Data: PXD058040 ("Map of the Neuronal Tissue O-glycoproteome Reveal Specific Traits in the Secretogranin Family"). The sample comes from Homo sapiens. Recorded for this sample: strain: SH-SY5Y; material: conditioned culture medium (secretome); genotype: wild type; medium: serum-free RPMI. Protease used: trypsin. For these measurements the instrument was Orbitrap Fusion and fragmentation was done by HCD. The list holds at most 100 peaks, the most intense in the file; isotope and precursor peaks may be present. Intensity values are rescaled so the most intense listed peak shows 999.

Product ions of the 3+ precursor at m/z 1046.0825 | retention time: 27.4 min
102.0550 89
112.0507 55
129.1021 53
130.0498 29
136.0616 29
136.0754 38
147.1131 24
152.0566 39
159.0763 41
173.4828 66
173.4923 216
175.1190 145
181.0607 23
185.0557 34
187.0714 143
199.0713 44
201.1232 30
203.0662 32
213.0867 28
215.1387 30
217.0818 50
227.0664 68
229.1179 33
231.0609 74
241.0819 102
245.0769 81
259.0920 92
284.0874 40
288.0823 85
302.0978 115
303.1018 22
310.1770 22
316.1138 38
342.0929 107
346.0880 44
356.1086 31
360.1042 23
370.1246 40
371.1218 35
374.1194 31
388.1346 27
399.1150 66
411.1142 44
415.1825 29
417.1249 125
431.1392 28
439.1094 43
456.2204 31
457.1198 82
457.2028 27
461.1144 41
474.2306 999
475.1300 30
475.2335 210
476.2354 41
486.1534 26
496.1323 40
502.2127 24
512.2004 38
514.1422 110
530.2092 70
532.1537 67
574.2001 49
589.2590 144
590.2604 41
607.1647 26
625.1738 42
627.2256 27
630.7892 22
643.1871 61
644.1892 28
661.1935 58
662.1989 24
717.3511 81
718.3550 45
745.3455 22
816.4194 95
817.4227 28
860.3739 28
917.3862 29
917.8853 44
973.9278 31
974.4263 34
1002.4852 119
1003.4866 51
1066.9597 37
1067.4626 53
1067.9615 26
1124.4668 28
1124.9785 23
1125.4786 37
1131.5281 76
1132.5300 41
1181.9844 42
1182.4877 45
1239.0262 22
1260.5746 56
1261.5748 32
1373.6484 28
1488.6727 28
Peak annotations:
* 175.1190 = y1 +R
* 474.2306 = y4 +PSD
* 589.2590 = y5 +D
* 717.3511 = y6 +K
* 816.4194 = y7 +V
* 1002.4852 = y9 +GE
* 1131.5281 = y10 +E
* 1260.5746 = y11 +E
* 630.7892 = y11++
* 1373.6484 = y12 +L
* 1488.6727 = y13 +D
* 917.3862 = y16++ +DDD
* 973.9278 = y17++ +I
* 1066.9597 = y19++ +GE
* 1124.4668 = y20++ +D
* 1181.9844 = y21++ +D
* 245.0769 = b2 +ED
* 360.1042 = b3 +D
* 475.1300 = b4 +D
* 532.1537 = b5 +G
* 661.1935 = b6 +E
* 456.2204 = y4-H2O
* 457.2028 = y4-NH3
* 227.0664 = b2-H2O
* 342.0929 = b3-H2O
* 457.1198 = b4-H2O
* 514.1422 = b5-H2O
* 643.1871 = b6-H2O
* 102.0550 = a1
* 217.0818 = a2
* 159.0763 = internal-GE-CO
* 185.0557 = internal-SD-H2O
* 187.0714 = internal-GE
* 201.1232 = internal-ID-CO
* 203.0662 = internal-SD
* 213.0867 = internal-DP
* 229.1179 = internal-ID
* 231.0609 = internal-DD
* 241.0819 = internal-EE-H2O
* 259.0920 = internal-EE
* 284.0874 = internal-DGE-H2O
* 288.0823 = internal-DDG
* 302.0978 = internal-DGE
* 316.1138 = internal-EEG
* 346.0880 = internal-DDD
* 415.1825 = internal-DGEI
* 417.1249 = internal-DDGE
* 461.1144 = internal-DDDD
* 303.1018 = internal-DGE 13C
* 475.2335 = y4 13C
* 476.2354 = y4 13C2
* 590.2604 = y5 13C
* 644.1892 = b6-H2O 13C
* 662.1989 = b6 13C
* 718.3550 = y6 13C
* 817.4227 = y7 13C
* 917.8853 = y16++ 13C
* 974.4263 = y17++ 13C
* 1003.4866 = y9 13C
* 1067.4626 = y19++ 13C
* 1067.9615 = y19++ 13C2
* 1132.5300 = y10 13C
* 1182.4877 = y21++ 13C
* 1261.5748 = y11 13C
Candidates:
  EDDDGEIDDGEIDDDDLEEGEVKDPSDR (99%)
Theoretical neutral mass: 3135.2284 Da
Intensity explained: 76%
Bond coverage: 20 of 27
Taxon: Homo sapiens
Measured neutral mass: 3135.226 Da